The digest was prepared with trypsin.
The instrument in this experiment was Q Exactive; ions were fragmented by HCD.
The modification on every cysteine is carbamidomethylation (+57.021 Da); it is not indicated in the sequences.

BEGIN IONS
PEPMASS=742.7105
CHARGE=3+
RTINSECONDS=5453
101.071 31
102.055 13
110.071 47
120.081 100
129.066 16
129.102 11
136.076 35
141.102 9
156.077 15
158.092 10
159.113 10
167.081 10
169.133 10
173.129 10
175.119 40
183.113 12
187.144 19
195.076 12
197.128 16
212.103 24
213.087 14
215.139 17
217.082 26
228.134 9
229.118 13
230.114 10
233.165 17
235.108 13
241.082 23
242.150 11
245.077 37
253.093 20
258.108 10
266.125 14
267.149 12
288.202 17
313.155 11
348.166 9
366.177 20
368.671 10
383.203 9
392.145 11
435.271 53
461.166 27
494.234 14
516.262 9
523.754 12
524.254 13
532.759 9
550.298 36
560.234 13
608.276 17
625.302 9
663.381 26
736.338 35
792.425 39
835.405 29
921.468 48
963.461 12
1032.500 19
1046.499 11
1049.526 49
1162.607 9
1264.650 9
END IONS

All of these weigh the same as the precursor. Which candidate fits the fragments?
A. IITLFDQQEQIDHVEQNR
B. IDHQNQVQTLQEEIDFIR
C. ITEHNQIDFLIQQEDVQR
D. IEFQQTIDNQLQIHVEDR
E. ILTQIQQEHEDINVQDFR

The answer is B. Match counts for b and y ions: 1 for A, 18 for B, 2 for C, 1 for D and 1 for E.

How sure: firm, 99%
Matched peaks: y1 at 175.119; y2 at 288.202; y3 at 435.271; y4 at 550.298; y5 at 663.381; y6 at 792.425; y7 at 921.468; y8 at 1049.526; y9 at 1162.607; b2 at 229.118; b3 at 366.177; b4 at 494.234; b5 at 608.276; b6 at 736.338; b6^2 at 368.671; b7 at 835.405; b8 at 963.461; b9^2 at 532.759; y1-NH3 at 158.092; y8-NH3 at 1032.500; y8-H2O^2 at 516.262; b3-H2O at 348.166; b9-H2O at 1046.499; b9-H2O^2 at 523.754; int TL-CO at 187.144; int TL-H2O at 197.128; int QT-H2O at 212.103; int TL at 215.139; int QV at 228.134; int QT at 230.114; int LQ at 242.150; int DH at 253.093; int QE at 258.108; int HQ at 266.125; imm(Q) at 101.071; imm(E) at 102.055; imm(H) at 110.071; imm(F) at 120.081; b9-H2O^2 isotope at 524.254